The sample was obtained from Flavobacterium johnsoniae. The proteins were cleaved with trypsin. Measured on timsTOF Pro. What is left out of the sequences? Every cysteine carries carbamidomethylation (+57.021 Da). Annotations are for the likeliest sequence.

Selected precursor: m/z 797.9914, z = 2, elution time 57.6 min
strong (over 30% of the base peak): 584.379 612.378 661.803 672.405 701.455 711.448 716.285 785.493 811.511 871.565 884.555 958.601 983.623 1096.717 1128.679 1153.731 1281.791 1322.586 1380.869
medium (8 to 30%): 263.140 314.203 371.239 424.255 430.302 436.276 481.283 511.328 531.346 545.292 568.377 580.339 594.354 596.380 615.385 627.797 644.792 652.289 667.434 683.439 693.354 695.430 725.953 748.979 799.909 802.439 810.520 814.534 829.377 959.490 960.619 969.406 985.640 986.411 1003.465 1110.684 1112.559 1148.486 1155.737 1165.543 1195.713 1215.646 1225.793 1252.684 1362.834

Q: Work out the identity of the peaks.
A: b3 at 314.203 | b5-H2O at 424.255 | b6-H2O at 481.283 | a7 at 584.379 | b7-H2O at 594.354 | b7 at 612.378 | y7 at 615.385 | y8 at 672.405 | b8 at 711.448 | y9 at 785.493 | b9 at 810.520 | y10 at 884.555 | y11 at 983.623 | y12 at 1096.717 | y13 at 1153.731 | y15 at 1281.791 | y16 at 1380.869

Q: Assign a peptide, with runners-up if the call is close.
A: TLVGAGLVVIGAGLGLGK
Match probability: 0.90

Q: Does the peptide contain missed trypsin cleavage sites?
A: Count: 0.

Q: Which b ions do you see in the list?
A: b3, b7, b8 and b9.